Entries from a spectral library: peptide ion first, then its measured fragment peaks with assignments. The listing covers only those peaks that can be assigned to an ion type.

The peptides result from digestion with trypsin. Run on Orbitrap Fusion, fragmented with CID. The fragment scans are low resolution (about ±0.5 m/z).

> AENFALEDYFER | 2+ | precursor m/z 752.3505
462.28 230 b4
533.24 360 b5
614.23 408 y4
646.47 217 b6
652.41 252 y10++
716.96 369 y11++
729.43 367 y5
775.20 205 b7
858.39 999 y6
859.29 517 y6 isotope
971.50 791 y7
972.45 291 y7 isotope
1035.39 207 b9-H2O
1042.43 583 y8
1043.58 427 y8 isotope
ID confidence: 0.99